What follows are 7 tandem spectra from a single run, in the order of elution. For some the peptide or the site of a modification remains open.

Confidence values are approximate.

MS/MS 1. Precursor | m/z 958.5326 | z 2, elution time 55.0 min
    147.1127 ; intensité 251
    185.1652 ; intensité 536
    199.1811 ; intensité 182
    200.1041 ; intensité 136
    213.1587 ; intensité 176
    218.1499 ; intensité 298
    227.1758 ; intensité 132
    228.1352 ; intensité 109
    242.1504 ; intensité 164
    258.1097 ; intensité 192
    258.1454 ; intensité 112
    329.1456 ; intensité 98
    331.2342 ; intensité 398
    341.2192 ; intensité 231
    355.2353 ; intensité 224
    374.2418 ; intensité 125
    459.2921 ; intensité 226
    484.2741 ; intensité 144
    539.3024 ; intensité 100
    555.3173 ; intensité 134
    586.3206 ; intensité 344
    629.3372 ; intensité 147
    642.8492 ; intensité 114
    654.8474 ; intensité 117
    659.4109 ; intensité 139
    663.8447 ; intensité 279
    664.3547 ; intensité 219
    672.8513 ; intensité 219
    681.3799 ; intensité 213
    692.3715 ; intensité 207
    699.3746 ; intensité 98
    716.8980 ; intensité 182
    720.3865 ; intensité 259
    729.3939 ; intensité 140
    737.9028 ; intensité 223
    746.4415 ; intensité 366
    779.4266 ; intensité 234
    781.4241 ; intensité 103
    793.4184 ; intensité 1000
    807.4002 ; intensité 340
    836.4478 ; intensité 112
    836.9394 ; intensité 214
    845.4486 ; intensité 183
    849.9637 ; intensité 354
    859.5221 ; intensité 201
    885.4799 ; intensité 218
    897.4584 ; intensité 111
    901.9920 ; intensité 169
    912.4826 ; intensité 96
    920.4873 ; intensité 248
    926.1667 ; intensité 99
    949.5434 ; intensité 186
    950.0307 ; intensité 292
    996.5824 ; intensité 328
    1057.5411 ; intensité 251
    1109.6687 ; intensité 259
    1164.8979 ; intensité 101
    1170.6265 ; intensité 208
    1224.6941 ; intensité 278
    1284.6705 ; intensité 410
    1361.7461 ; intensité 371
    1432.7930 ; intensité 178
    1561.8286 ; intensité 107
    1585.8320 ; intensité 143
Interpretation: LLQEAHDLHLSSLQLAK (confidence 99%)
Peak identities:
ion	m/z
y1	147.1127
a2	199.1811
y2	218.1499
b2	227.1758
int(LQ)	242.1504
int(QE)	258.1097
int(QEA)	329.1456
y3	331.2342
b3	355.2353
y4	459.2921
b4	484.2741
b5	555.3173
b11(2+)	629.3372
y6	659.4109
b12-H2O(2+)	663.8447
b12(2+)	672.8513
y12(2+)	681.3799
b6	692.3715
y13(2+)	716.8980
b13-H2O(2+)	720.3865
b13(2+)	729.3939
y7	746.4415
y14(2+)	781.4241
b14(2+)	793.4184
b7	807.4002
y15-H2O(2+)	836.4478
y15-NH3(2+)	836.9394
y15(2+)	845.4486
b15(2+)	849.9637
y8	859.5221
b16(2+)	885.4799
y16(2+)	901.9920
b8	920.4873
y9	996.5824
b9	1057.5411
y10	1109.6687
b10	1170.6265
y11	1224.6941
y12	1361.7461
y13	1432.7930
y14	1561.8286
b14	1585.8320

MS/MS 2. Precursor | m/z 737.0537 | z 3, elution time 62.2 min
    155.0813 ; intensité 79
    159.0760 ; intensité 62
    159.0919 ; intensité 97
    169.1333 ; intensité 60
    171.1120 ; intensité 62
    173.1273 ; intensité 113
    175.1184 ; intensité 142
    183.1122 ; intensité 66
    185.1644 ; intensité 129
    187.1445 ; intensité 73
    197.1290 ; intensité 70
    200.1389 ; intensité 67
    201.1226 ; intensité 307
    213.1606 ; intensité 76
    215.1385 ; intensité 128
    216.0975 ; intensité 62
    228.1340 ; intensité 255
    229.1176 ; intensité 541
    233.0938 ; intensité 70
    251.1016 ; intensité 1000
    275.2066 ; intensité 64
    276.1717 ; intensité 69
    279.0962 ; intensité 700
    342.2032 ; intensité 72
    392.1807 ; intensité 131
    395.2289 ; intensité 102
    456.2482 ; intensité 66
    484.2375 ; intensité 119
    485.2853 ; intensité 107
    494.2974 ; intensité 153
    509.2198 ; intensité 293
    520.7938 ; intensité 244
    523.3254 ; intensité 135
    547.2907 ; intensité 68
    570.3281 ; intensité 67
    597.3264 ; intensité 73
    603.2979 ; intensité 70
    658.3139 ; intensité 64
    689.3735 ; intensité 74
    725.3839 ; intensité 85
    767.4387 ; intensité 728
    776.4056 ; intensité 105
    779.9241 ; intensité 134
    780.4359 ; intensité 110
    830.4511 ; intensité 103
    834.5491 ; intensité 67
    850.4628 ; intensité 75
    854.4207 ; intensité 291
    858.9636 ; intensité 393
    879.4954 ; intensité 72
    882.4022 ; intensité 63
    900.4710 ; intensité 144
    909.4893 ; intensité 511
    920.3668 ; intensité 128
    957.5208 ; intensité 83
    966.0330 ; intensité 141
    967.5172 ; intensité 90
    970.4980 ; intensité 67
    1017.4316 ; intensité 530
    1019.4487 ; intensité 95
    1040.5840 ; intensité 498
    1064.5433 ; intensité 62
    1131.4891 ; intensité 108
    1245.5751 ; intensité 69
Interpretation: DYLTGTGQDSSHLVLVTFKK (confidence 90%)
Peak identities:
ion	m/z
int(GTG)	216.0975
a2	251.1016
y2	275.2066
b2	279.0962
b3	392.1807
y4	523.3254
y14(2+)	779.9241
y15(2+)	830.4511
y7	834.5491
y16-NH3(2+)	850.4628
y16(2+)	858.9636
y17-H2O(2+)	900.4710
y17(2+)	909.4893
y18-NH3(2+)	957.5208
y18(2+)	966.0330
Apparently also in the isolation window: SKELTTEIDNNIEQISSYK/3 at m/z 738.04, with y4 484.2375, y5 597.3264, y6 725.3839, y7 854.4207

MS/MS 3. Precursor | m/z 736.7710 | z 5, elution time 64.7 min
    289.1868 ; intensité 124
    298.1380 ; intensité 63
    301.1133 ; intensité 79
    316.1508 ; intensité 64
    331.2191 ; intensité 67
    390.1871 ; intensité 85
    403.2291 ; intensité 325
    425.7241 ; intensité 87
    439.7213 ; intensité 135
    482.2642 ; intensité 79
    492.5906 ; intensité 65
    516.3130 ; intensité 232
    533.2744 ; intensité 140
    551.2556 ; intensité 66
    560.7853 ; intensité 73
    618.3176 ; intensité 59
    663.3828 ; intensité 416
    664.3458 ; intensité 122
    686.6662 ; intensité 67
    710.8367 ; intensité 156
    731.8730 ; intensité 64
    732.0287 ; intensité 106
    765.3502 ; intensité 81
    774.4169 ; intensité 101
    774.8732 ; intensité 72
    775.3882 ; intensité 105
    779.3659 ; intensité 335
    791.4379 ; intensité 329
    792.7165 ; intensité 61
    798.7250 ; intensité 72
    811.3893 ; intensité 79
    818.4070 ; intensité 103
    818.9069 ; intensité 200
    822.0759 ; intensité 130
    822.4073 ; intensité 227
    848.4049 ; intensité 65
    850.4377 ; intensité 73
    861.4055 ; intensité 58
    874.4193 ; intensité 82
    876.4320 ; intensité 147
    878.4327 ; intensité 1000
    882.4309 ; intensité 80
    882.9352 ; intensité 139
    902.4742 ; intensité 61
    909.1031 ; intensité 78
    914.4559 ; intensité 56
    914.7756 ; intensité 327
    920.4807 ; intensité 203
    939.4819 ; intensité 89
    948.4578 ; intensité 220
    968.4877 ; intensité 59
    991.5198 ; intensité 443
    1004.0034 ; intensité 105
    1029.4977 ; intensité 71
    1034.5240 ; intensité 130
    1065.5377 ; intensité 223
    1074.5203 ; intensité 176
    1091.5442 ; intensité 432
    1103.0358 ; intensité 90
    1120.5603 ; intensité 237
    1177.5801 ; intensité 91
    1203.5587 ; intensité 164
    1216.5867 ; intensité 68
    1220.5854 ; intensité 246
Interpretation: IHENGFFKDRHWLFTEFPELAPSQNQNHLK (confidence 60%)
Peak identities:
ion	m/z
y13(3+)	492.5906
y9(2+)	533.2744
b5	551.2556
b16(3+)	686.6662
y15(2+)	876.4320
b14(2+)	914.4559
y8	968.4877
b16(2+)	1029.4977
y9	1065.5377
b17(2+)	1103.0358
Apparently also in the isolation window: LGEHNIDVLEGNEQFINAAK/3 at m/z 737.71, with y3 289.1868, y4 403.2291, y5 516.3130, y6 663.3828, b7 779.3659, y7 791.4379, b8 878.4327, y8 920.4807, b9 991.5198, y9 1034.5240, y10 1091.5442, b10 1120.5603, b11 1177.5801, y11 1220.5854

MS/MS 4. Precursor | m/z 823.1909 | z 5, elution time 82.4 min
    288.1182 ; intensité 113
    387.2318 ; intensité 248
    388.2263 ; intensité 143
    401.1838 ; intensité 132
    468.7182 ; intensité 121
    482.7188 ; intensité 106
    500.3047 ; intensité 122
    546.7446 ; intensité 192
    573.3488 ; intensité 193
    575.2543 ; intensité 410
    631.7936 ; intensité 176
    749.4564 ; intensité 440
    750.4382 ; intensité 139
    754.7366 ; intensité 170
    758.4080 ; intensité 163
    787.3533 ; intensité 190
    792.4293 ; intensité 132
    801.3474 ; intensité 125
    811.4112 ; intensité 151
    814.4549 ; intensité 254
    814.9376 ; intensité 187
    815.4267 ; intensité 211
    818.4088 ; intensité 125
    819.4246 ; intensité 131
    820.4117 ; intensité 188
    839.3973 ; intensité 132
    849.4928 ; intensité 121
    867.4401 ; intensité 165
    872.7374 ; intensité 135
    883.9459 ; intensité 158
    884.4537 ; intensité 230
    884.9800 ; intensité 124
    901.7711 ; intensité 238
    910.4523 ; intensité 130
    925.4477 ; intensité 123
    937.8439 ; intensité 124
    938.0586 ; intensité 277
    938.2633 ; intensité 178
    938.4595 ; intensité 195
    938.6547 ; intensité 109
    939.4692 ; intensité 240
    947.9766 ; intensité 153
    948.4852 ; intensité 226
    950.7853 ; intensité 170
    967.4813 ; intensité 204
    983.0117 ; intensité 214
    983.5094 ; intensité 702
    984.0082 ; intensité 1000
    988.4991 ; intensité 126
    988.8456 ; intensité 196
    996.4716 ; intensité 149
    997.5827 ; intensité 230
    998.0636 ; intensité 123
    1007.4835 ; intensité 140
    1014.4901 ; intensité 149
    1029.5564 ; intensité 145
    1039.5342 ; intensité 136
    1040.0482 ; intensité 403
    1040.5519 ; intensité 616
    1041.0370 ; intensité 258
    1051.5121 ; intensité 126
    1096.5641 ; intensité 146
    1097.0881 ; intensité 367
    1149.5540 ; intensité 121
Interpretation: RQDHTYYQGLFSTADLDSMLRNEEVQFGQHLDAAR (confidence 90%)
Peak identities:
ion	m/z
b6(2+)	401.1838
b7(2+)	482.7188
b8(2+)	546.7446
b9(2+)	575.2543
b10(2+)	631.7936
y8	867.4401
y23(3+)	872.7374
y24(3+)	901.7711
y25(3+)	950.7853
y26(3+)	988.4991
y17(2+)	1007.4835

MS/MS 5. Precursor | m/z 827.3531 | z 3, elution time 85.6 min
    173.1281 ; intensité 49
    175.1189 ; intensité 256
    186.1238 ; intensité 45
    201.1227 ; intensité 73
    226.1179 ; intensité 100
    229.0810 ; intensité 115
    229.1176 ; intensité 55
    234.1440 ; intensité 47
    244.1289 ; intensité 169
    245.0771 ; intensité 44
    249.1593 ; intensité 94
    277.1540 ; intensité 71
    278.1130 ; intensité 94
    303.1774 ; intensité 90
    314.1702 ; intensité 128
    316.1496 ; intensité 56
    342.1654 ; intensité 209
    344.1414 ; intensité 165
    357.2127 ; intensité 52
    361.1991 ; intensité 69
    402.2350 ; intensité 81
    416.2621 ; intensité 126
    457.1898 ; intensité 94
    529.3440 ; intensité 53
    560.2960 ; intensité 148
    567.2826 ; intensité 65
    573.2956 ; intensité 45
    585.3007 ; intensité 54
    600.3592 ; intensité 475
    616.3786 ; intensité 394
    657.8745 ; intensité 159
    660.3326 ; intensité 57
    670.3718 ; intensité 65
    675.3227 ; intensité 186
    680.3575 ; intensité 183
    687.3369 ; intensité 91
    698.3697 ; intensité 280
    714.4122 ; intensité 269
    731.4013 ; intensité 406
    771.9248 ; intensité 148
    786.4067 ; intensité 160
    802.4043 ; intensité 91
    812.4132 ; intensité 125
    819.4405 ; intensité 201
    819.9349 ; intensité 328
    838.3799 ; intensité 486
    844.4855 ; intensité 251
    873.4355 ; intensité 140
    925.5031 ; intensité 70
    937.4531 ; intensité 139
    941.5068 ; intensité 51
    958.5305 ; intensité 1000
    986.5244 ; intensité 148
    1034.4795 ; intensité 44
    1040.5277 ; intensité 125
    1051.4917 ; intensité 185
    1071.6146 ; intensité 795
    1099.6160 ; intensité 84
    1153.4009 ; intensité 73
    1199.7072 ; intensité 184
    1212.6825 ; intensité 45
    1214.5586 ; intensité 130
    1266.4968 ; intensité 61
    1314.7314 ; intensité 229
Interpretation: GMDSGFAGGEDEIYNVYDQAWR (confidence 90%)
Peak identities:
ion	m/z
y1	175.1189
y2	361.1991
y4	560.2960
y5	675.3227
y6	838.3799
y7	937.4531
y8-NH3	1034.4795
y8	1051.4917
b12	1153.4009
y9	1214.5586
b13	1266.4968

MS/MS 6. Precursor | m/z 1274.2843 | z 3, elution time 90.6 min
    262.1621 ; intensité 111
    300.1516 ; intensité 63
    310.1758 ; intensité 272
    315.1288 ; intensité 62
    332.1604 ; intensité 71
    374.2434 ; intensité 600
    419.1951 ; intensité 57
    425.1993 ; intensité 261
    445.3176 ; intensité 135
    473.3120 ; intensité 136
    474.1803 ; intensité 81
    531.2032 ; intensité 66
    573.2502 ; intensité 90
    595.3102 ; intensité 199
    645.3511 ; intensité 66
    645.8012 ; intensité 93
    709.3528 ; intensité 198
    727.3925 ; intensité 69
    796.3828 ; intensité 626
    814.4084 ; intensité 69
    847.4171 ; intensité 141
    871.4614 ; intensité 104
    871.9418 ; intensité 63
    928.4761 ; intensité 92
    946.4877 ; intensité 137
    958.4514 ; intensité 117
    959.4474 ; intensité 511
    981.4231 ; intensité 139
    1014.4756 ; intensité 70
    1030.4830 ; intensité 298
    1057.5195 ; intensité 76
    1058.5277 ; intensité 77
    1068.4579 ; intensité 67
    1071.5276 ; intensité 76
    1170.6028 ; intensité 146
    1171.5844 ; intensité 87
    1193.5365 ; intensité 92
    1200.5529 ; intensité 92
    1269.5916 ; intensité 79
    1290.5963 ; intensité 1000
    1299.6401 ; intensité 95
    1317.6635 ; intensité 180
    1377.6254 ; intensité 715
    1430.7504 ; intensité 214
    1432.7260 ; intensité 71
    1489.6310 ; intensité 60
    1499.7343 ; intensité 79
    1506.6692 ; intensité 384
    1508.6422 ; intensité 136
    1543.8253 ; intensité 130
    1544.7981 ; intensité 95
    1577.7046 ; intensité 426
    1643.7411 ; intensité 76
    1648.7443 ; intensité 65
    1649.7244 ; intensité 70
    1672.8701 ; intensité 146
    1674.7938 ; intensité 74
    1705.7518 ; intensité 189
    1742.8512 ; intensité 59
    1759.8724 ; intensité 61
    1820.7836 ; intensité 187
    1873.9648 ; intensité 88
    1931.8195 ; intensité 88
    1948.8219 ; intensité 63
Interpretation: FLLVGDSDVGKGEILESLQDGAAESPYAYSNGIDYK (confidence 99%)
Peak identities:
ion	m/z
y2	310.1758
int(DGAA)	315.1288
int(PYA)	332.1604
b3	374.2434
y3	425.1993
a4	445.3176
b4	473.3120
y5	595.3102
b6	645.3511
y11(2+)	645.8012
y6	709.3528
y7	796.3828
b8	847.4171
b17-H2O(2+)	871.4614
b17-NH3(2+)	871.9418
b9-H2O	928.4761
b9	946.4877
y8	959.4474
y9	1030.4830
b20(2+)	1058.5277
b12-H2O	1170.6028
b12-NH3	1171.5844
y10	1193.5365
y11	1290.5963
b13-H2O	1299.6401
b13	1317.6635
y12	1377.6254
b14	1430.7504
y13-NH3	1489.6310
y13	1506.6692
b15	1543.8253
y14	1577.7046
y15	1648.7443
b16	1672.8701
y32(2+)	1674.7938
y16	1705.7518
b17-NH3	1742.8512
y17	1820.7836
y18-NH3	1931.8195
y18	1948.8219

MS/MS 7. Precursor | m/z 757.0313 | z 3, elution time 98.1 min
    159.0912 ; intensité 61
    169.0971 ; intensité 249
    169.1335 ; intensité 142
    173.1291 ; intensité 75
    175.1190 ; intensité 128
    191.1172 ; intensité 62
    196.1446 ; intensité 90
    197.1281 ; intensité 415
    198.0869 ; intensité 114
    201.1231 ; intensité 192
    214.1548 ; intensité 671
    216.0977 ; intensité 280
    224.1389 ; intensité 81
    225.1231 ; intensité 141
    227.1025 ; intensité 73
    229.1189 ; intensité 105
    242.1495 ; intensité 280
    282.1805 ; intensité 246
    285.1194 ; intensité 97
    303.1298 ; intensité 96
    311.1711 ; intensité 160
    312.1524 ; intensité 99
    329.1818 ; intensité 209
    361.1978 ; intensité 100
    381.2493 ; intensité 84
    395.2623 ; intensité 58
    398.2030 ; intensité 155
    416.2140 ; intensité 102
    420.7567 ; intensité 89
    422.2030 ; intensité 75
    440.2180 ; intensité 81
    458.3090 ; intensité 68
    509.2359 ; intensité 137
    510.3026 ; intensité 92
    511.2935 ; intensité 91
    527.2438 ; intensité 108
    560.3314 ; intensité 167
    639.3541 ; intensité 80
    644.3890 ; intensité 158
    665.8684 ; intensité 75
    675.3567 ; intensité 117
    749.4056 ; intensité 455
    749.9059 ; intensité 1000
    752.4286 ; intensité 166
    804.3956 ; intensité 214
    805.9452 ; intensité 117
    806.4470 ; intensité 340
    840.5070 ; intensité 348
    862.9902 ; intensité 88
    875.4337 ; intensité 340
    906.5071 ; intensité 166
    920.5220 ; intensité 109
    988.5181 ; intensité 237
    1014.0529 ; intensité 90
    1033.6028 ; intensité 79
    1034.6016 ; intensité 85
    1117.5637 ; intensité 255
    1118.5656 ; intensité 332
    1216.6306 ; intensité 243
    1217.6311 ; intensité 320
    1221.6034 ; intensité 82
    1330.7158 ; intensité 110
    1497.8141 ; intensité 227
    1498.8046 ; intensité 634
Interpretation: FAEFEDFPETSEPVWILGR (confidence 60%)
Peak identities:
ion	m/z
immonium W	159.0912
y1	175.1190
a2	191.1172
y7(2+)	420.7567
y4	458.3090
y5	644.3890
y7	840.5070

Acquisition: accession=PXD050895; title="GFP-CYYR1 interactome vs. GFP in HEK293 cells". Organism of origin: Homo sapiens. Conditions of this sample: strain: HEK293; material: cell lysate; extract: GFP-Trap affinity pull-down. Protease used: trypsin. The fragmentation method was HCD, and the measurements were made on Q Exactive HF-X.